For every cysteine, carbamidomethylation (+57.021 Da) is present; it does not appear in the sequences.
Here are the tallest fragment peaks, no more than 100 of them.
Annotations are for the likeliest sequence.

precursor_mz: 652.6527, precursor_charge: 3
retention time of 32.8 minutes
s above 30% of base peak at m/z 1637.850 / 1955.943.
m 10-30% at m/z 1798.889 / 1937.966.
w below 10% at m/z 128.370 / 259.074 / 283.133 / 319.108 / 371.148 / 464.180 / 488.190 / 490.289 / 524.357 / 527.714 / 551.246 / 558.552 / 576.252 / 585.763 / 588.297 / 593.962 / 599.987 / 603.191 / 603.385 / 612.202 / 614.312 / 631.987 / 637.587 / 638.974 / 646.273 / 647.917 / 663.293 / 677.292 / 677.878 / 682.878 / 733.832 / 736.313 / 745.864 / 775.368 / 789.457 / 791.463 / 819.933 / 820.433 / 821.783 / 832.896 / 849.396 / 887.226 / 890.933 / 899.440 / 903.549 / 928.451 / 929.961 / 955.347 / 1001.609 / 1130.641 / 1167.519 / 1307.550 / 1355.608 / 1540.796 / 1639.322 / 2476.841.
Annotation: 319.108 (b3), 490.289 (y4), 527.714 (b10^2), 603.385 (y5), 677.292 (b12^2), 677.878 (y11^2), 733.832 (b13^2), 775.368 (b14-H2O^2), 789.457 (y6), 890.933 (y15-NH3^2), 899.440 (y15^2), 955.347 (b9), 1001.609 (y8), 1130.641 (y9), 1167.519 (b11), 1540.796 (y13), 1637.850 (y14), 1955.943 (prec)
Candidates, best first:
1. TGCPADSHEVLWITLTR, 99%
Elemental formula: C85H134N24O27S; Matched intensity: 71%; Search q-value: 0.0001; Observed mass: 1954.936 Da; Residues whose order the peaks leave open: T1-G2, A5-D6, S7-H8, T14-R17

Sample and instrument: Derived from Periconia digitata. Enzyme used for proteolysis: trypsin. Which instrument? timsTOF Pro.